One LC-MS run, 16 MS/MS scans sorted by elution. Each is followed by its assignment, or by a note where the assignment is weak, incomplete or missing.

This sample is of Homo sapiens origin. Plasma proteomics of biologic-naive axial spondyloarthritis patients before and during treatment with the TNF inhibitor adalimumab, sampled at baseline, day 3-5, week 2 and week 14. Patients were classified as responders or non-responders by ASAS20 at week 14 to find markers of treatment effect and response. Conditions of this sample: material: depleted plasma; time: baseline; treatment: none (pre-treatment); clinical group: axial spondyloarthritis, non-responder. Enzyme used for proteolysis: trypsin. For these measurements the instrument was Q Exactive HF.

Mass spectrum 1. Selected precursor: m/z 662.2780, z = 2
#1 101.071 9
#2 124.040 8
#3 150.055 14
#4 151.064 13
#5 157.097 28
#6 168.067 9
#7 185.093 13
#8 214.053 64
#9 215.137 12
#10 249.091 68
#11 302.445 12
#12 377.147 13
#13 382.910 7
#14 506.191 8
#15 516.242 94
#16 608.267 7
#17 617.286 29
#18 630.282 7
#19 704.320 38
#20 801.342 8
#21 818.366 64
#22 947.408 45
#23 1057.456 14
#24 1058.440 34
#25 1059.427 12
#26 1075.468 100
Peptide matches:
* TM(ox)QENSTPRED (prob. 99%)
Matched peaks: 516.24: y4 | 617.29: y5 +T | 704.32: y6 +S | 818.37: y7 +N | 947.41: y8 +E | 1075.47: y9 +Q | 249.09: b2 +TM(ox) | 377.15: b3 +Q | 506.19: b4 +E | 801.34: y7-17 | 1057.46: y9-18 | 1058.44: y9-17 | 185.09: b2-64 | 630.28: parent-64^2 | 101.07: Q immonium

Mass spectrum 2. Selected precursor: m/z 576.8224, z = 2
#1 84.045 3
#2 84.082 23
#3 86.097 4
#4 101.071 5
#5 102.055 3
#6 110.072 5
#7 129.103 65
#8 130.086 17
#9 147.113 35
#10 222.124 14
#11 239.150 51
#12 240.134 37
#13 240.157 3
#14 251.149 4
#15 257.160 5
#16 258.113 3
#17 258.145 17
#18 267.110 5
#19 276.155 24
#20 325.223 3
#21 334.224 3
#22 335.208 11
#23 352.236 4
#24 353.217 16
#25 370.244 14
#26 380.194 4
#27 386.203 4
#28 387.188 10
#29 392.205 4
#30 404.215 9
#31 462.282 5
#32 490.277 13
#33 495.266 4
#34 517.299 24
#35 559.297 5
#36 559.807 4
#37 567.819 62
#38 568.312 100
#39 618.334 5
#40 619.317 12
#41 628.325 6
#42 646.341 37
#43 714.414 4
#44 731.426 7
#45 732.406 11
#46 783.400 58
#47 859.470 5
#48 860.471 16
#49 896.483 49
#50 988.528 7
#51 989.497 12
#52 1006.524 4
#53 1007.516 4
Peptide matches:
* QKLHELQEK (prob. 99%)
Matched peaks: 147.11: y1 +K | 276.16: y2 +E | 404.22: y3 +Q | 517.30: y4 +L | 646.34: y5 +E | 783.40: y6 +H | 392.21: y6^2 | 896.48: y7 +L | 257.16: b2 +QK | 370.24: b3 +L | 1006.52: b8 | 129.10: y1-18 | 130.09: y1-17 | 258.15: y2-18 | 386.20: y3-18 | 387.19: y3-17 | 628.33: y5-18 | 239.15: b2-18 | 240.13: b2-17 | 352.24: b3-18 | 353.22: b3-17 | 490.28: b4-17 | 618.33: b5-18 | 619.32: b5-17 | 731.43: b6-18 | 732.41: b6-17 | 859.47: b7-18 | 860.47: b7-17 | 988.53: b8-18 | 989.50: b8-17 | 101.07: a1 | 567.82: parent-18^2 | 568.31: parent-17^2 | 251.15: internal-LH | 267.11: internal-HE | 380.19: internal-LHE | 84.05: E-18 immonium | 84.08: K-17 immonium | 86.10: L/I immonium | 102.06: E immonium | 110.07: H immonium

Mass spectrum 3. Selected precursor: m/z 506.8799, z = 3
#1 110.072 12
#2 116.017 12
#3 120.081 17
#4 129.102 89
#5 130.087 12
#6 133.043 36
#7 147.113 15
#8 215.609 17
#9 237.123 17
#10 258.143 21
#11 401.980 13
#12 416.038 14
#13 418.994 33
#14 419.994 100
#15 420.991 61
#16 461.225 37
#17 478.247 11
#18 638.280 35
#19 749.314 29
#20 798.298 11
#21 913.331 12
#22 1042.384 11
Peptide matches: not identified

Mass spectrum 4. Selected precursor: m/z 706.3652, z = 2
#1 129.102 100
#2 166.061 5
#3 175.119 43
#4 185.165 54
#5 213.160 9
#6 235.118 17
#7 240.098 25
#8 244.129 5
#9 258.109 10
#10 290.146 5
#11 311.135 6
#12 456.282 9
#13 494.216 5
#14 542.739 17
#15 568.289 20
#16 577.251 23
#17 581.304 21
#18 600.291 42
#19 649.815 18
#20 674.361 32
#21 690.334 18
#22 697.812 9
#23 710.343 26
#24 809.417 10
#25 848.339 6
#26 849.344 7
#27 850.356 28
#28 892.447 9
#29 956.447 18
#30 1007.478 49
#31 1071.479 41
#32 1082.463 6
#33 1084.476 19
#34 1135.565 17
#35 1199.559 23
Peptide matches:
* LVKDM(ox)VEYKDR (prob. 99%)
Matched peaks: 175.12: y1 +R | 290.15: y2 +D | 581.30: y4 +YK | 710.34: y5 +E | 809.42: y6 +V | 956.45: y7 +M(ox) | 1071.48: y8 +D | 1199.56: y9 +K | 600.29: y9^2 | 649.82: y10^2 +V | 213.16: b2 +LV | 456.28: b4 +KD | 892.45: y7-64 | 1007.48: y8-64 | 568.29: y9-64^2 | 185.17: a2 | 244.13: internal-KD

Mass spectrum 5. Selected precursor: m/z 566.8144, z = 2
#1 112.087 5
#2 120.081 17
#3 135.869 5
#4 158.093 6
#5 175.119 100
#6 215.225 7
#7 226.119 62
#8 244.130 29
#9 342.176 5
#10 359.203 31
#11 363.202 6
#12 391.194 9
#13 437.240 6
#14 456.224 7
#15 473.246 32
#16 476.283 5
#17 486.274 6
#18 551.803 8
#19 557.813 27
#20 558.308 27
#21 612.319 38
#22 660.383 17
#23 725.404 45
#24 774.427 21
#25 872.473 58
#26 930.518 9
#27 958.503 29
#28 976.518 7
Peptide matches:
* GSVFLRNPSR (prob. 99%)
Matched peaks: 175.12: y1 +R | 359.20: y3 +PS | 473.25: y4 +N | 244.13: b3 +GSV | 391.19: b4 +F | 660.38: b6 +LR | 774.43: b7 +N | 958.50: b9 +PS | 158.09: y1-17 | 342.18: y3-17 | 456.22: y4-17 | 612.32: y5-17 | 725.40: y6-17 | 363.20: y6-17^2 | 872.47: y7-17 | 226.12: b3-18 | 486.27: b5-18 | 930.52: a9 | 557.81: parent-18^2 | 558.31: parent-17^2 | 112.09: R-17 immonium | 120.08: F immonium

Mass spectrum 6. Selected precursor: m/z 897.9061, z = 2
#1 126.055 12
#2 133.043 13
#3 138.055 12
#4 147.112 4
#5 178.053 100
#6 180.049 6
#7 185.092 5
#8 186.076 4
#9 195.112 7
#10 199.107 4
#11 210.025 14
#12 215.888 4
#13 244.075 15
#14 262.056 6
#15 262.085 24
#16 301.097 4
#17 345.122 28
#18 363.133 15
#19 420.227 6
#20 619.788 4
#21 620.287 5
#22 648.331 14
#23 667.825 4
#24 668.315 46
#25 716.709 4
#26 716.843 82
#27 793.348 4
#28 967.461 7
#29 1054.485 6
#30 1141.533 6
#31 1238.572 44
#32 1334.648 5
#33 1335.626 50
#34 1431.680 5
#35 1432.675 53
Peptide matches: no confident match

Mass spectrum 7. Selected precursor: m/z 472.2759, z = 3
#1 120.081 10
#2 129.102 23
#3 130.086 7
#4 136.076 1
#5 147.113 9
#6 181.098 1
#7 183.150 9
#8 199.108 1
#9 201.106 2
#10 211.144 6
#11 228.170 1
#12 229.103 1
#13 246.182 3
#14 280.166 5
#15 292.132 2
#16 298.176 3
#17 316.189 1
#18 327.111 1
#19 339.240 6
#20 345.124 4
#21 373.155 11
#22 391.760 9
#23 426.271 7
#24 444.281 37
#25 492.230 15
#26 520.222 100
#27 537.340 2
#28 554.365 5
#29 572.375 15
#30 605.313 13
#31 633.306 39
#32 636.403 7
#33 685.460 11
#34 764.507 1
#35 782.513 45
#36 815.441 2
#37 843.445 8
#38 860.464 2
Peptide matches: unknown

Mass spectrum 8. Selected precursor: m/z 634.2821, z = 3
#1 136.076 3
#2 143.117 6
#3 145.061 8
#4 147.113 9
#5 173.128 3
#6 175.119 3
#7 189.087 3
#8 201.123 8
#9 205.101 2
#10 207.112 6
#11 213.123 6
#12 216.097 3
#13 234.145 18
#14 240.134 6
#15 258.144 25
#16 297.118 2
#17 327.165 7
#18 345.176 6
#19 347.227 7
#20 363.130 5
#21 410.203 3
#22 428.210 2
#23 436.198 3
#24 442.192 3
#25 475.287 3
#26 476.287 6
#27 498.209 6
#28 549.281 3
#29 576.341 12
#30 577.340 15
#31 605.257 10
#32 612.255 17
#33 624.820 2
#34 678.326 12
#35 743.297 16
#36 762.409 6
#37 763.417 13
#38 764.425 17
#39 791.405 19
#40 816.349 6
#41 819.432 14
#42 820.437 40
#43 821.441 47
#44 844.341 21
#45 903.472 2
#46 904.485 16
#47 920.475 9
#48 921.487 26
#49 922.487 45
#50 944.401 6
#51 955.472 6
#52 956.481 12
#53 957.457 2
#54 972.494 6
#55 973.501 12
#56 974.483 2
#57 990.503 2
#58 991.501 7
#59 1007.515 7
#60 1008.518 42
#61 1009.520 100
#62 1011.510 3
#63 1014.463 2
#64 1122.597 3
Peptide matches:
* TPENYPNAGLTMNYC(cam)R (prob. 90%)
Matched peaks: 175.12: y1 +R | 498.21: y3 +YC(cam) | 612.26: y4 +N | 743.30: y5 +M | 844.34: y6 +T | 1014.46: y8 +GL | 442.19: b4 | 605.26: b5 +Y | 816.35: b7 +PN | 944.40: b9 +AG | 136.08: Y immonium

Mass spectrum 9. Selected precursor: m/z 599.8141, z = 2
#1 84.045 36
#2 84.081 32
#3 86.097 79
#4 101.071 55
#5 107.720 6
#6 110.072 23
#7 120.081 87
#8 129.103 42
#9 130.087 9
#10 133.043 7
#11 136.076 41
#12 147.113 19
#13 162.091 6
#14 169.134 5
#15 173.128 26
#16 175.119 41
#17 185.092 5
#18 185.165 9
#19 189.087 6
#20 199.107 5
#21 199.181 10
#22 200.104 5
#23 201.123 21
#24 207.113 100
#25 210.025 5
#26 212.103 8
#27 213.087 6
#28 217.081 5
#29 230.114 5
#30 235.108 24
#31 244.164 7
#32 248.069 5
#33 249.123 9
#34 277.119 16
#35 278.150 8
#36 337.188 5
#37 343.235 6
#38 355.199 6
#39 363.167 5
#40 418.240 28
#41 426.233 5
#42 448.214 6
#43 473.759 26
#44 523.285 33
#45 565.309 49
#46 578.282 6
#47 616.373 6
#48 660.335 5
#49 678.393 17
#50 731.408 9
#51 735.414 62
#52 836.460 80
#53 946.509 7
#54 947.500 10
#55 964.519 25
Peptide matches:
* SFQTGLFTAAR (prob. 99%)
Matched peaks: 175.12: y1 +R | 418.24: y4 +TAA | 565.31: y5 +F | 678.39: y6 +L | 735.41: y7 +G | 836.46: y8 +T | 964.52: y9 +Q | 235.11: b2 +SF | 363.17: b3 +Q | 946.51: y9-18 | 947.50: y9-17 | 473.76: y9-18^2 | 207.11: a2 | 212.10: internal-QT-18 | 230.11: internal-QT | 249.12: internal-FT | 84.05: Q-17 immonium | 86.10: L/I immonium | 101.07: Q immonium | 120.08: F immonium

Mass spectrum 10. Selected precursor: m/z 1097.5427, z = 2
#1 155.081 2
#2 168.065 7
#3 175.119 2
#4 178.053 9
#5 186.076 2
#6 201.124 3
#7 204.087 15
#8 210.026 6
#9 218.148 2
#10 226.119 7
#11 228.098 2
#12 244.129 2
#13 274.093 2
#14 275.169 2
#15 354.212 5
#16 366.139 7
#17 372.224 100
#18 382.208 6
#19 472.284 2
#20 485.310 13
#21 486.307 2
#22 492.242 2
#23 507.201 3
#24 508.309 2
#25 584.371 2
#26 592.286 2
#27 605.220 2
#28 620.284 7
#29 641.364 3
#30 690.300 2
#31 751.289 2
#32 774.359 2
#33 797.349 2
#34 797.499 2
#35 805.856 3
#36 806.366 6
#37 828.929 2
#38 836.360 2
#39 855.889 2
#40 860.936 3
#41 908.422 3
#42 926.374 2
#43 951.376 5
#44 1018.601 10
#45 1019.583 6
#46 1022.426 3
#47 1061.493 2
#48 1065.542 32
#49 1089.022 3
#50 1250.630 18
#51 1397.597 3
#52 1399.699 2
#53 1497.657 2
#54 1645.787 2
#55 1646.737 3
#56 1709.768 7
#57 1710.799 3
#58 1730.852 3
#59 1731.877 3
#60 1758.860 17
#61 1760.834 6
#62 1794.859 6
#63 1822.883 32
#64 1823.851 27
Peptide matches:
* SSALDM(ox)ENFRTEVNVLPGAK (prob. 90%)
Matched peaks: 218.15: y2 +AK | 275.17: y3 +G | 372.22: y4 +P | 485.31: y5 +L | 584.37: y6 +V | 797.50: y8 +VN | 860.94: y15^2 | 1397.60: b12 | 805.86: b14^2 +VN | 1709.77: b15 +V | 1822.88: b16 +L | 201.12: y2-17 | 354.21: y4-18 | 228.10: b3-18 | 690.30: b12-18^2 | 797.35: b14-17^2 | 1645.79: b15-64 | 1758.86: b16-64 | 1794.86: a16 | 1065.54: parent-64^2 | 1089.02: parent-17^2 | 155.08: internal-PG | 226.12: internal-PGA

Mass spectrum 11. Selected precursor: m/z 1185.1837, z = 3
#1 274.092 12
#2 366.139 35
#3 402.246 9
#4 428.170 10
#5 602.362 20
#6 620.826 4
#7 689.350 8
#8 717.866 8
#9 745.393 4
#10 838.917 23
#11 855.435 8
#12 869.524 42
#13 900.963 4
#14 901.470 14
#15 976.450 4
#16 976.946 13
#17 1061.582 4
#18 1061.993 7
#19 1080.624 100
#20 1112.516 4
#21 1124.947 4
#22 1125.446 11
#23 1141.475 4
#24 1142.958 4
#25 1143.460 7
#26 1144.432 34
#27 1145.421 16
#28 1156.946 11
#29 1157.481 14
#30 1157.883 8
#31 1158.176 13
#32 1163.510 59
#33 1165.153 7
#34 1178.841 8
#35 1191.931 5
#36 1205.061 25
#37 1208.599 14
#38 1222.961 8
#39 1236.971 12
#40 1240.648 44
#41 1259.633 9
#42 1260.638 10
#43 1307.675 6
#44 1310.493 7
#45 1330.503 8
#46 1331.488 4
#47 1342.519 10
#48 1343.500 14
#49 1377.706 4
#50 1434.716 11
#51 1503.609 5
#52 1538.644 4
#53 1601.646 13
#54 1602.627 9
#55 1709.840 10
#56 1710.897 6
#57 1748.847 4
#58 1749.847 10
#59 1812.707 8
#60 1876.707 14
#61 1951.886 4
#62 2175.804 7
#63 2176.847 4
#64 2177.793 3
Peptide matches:
* QC(cam)RPNGMWDGETAVC(cam)DNGAGHC(cam)PNPGISLGAVR (prob. 90%)
Matched peaks: 402.25: y4 | 602.36: y6 +SL | 869.52: y9 +PGI | 1080.62: y11 +PN | 1240.65: y12 +C(cam) | 620.83: y12^2 | 1377.71: y13 +H | 689.35: y13^2 | 1434.72: y14 +G | 717.87: y14^2 | 838.92: y17^2 +NGA | 1951.89: y19 +C(cam)D | 976.45: y19^2 | 1205.06: y24^2 | 1503.61: b13 | 2176.85: b20 | 428.17: b3-17

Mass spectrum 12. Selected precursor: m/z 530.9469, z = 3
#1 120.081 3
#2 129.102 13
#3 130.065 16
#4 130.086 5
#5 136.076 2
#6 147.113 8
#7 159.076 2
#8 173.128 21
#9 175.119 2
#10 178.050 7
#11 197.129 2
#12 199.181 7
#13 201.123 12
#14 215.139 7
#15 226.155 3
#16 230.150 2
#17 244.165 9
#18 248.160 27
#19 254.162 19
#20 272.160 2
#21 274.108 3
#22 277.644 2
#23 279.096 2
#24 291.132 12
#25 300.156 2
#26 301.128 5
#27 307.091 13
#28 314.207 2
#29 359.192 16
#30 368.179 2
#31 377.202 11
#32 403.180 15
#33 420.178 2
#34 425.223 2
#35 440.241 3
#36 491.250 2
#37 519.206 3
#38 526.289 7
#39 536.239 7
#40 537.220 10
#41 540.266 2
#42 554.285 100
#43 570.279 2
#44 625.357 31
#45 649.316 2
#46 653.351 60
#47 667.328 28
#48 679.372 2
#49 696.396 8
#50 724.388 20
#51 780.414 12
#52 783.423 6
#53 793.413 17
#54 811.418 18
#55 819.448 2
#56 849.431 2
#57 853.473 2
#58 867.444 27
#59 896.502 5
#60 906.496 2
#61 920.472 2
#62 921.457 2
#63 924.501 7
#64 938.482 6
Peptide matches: none found

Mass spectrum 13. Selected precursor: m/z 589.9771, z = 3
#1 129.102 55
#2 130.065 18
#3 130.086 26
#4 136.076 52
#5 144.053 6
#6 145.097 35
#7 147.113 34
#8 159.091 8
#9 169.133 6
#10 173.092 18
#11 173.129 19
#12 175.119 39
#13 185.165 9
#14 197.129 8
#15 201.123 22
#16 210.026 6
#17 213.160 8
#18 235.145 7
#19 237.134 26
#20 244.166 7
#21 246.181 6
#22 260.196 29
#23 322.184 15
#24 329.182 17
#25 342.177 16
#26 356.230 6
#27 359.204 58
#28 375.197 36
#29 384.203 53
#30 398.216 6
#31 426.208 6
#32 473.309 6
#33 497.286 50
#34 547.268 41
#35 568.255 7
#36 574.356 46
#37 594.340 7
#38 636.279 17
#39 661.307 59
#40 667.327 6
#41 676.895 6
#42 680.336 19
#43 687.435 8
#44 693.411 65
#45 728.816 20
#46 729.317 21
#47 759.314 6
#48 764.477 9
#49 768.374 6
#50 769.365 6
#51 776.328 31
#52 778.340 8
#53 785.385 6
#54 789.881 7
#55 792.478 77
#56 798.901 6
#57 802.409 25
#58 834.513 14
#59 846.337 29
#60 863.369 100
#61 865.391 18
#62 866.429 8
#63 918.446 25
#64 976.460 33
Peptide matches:
* VHFLPVVISDNGMPSR (prob. 99%)
Matched peaks: 175.12: y1 +R | 359.20: y3 +PS | 547.27: y5 +GM | 661.31: y6 +N | 776.33: y7 +D | 863.37: y8 +S | 976.46: y9 +I | 237.13: b2 +VH | 384.20: b3 +F | 497.29: b4 +L | 594.34: b5 +P | 693.41: b6 +V | 792.48: b7 +V | 342.18: y3-17 | 759.31: y7-17 | 846.34: y8-17 | 764.48: a7 | 169.13: internal-PV-28 | 173.13: internal-IS-28 | 185.17: internal-VI-28 | 197.13: internal-PV | 201.12: internal-IS | 213.16: internal-VI | 398.22: internal-HFL

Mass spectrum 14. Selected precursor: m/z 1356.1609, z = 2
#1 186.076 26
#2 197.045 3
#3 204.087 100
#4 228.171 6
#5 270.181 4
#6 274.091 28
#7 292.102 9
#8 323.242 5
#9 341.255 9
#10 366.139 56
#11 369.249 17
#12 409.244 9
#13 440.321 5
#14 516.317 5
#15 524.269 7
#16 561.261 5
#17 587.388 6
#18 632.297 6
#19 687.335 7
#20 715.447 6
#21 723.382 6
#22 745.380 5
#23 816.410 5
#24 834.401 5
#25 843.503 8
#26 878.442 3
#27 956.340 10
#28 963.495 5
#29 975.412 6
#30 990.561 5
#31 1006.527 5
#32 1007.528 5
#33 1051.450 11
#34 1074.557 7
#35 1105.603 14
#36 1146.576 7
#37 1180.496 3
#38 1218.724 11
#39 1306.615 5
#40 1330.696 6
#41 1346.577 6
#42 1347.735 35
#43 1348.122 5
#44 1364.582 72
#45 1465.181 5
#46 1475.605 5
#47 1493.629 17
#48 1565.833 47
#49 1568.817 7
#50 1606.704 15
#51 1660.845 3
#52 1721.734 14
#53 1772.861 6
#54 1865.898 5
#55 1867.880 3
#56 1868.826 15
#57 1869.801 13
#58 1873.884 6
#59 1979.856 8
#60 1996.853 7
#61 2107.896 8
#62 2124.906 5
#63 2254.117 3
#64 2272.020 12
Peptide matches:
* VKLVFQQFDLEPSEGC(cam)FYDYVK (prob. 99%)
Matched peaks: 409.24: y3 +YVK | 524.27: y4 +D | 687.34: y5 +Y | 834.40: y6 +F | 1051.45: y8 +GC(cam) | 1180.50: y9 +E | 1364.58: y11 +PS | 1493.63: y12 +E | 1606.70: y13 +L | 1721.73: y14 +D | 1868.83: y15 +F | 1996.85: y16 +Q | 2124.91: y17 +Q | 1306.62: y21^2 | 228.17: b2 +VK | 341.26: b3 +L | 440.32: b4 +V | 587.39: b5 +F | 715.45: b6 +Q | 843.50: b7 +Q | 990.56: b8 +F | 1105.60: b9 +D | 1347.74: b11 +LE | 1660.85: b14 +PSE | 1346.58: y11-18 | 1475.61: y12-18 | 1979.86: y16-17 | 2107.90: y17-17 | 323.24: b3-18 | 1330.70: b11-17

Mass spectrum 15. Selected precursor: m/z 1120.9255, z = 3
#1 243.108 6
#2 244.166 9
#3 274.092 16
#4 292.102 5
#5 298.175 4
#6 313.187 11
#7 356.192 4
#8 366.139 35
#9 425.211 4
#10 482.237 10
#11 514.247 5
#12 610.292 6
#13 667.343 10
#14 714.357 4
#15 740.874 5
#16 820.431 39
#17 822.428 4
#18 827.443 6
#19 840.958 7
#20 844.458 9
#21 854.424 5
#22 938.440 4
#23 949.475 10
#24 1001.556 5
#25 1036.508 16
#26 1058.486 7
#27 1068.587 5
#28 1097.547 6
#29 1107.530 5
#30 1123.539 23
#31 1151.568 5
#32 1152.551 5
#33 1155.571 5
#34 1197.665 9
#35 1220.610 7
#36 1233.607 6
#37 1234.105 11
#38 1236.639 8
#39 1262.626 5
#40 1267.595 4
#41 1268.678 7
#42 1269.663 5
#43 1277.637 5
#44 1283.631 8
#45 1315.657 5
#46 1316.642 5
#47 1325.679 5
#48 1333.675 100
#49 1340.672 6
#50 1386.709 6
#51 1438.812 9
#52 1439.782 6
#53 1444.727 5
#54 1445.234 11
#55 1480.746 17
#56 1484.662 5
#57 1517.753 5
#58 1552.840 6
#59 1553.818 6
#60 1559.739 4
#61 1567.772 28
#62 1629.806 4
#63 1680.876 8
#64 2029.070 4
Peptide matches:
* IAQWQSLKLEAGINQLSFPLSSEPIQGSYR (prob. 99%)
Matched peaks: 425.21: y3 +SYR | 482.24: y4 +G | 610.29: y5 +Q | 820.43: y7 +PI | 949.48: y8 +E | 1036.51: y9 +S | 1123.54: y10 +S | 1333.68: y12 +PL | 667.34: y12^2 | 1480.75: y13 +F | 740.87: y13^2 | 1567.77: y14 +S | 313.19: b3 +IAQ | 714.36: b6 +WQS | 827.44: b7 +L | 1197.67: b10 +KLE | 1438.81: b13 +AGI | 1552.84: b14 +N | 840.96: b15^2 +Q | 1315.66: y12-18 | 1316.64: y12-17 | 1680.88: parent^2 | 243.11: internal-NQ | 298.18: internal-PLS | 356.19: internal-INQ

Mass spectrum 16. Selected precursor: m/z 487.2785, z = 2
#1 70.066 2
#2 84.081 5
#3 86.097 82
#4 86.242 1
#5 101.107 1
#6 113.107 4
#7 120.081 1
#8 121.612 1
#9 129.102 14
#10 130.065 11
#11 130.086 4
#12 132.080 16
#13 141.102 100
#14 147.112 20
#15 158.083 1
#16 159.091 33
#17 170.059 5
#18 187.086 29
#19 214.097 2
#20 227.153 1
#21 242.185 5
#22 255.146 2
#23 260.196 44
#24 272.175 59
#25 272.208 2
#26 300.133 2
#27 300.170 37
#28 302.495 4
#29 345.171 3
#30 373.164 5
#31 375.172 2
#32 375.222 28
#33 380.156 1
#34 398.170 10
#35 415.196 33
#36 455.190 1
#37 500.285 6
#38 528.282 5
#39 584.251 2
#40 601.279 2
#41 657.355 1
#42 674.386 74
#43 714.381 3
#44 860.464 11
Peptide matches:
* LWWLDLK (prob. 99%)
Matched peaks: 147.11: y1 +K | 260.20: y2 +L | 375.22: y3 +D | 674.39: y5 +WL | 860.46: y6 +W | 300.17: b2 +LW | 129.10: y1-18 | 130.09: y1-17 | 242.19: y2-18 | 657.36: y5-17 | 272.18: a2 | 345.17: internal-WW-28 | 373.16: internal-WW | 415.20: internal-WLD | 528.28: internal-WLDL | 601.28: internal-WWLD | 84.08: K-17 immonium | 86.10: L/I immonium | 101.11: K immonium | 159.09: W immonium